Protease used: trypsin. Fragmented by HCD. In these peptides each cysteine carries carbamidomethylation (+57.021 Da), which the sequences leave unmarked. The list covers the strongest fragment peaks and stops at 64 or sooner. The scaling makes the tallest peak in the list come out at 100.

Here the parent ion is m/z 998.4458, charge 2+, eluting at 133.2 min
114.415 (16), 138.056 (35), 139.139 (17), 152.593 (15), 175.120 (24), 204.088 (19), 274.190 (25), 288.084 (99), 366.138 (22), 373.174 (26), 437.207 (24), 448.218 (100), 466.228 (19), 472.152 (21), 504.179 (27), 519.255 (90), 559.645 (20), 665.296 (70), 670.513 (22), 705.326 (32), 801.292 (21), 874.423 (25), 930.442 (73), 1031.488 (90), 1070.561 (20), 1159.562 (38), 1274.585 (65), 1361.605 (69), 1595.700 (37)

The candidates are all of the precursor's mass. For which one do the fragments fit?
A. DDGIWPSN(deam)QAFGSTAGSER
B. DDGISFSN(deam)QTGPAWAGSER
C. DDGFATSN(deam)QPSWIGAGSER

Answer: B
Matched b and y fragment ions: 6 for A, 11 for B and 4 for C.

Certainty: fairly high
Interpreted peaks: 175.12: y1+ | 448.22: y4+ | 519.26: y5+ | 705.33: y6+ | 930.44: y9+ | 1031.49: y10+ | 1159.56: y11+ | 1274.59: y12+ | 1361.61: y13+ | 1595.70: y15+ | 288.08: b3+ | 373.17: int. DGIS